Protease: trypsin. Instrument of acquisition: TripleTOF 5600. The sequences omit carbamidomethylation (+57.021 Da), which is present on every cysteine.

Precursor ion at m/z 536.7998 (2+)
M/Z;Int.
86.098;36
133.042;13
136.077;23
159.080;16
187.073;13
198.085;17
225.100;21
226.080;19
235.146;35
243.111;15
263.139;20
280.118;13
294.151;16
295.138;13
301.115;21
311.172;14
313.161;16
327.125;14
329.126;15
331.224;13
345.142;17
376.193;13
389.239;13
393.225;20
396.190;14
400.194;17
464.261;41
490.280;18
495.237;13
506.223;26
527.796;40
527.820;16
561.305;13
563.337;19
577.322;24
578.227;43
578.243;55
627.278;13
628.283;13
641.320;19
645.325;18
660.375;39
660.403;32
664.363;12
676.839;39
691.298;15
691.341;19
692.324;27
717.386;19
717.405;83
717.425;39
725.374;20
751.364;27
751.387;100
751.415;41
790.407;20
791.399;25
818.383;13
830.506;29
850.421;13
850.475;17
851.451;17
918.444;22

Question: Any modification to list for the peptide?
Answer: No modification to report.

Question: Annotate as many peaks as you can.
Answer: 393.225 -> y3; 464.261 -> y4; 563.337 -> y5; 660.375 -> y6; 717.405 -> y7; 243.111 -> b2; 751.415 -> b8; 376.193 -> y3-NH3; 225.100 -> b2-H2O; 226.080 -> b2-NH3; 396.190 -> b4-NH3; 527.796 -> precursor-H2O^2; 86.098 -> immonium L/I

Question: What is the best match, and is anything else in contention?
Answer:
* QNIGPVAAFR (very high)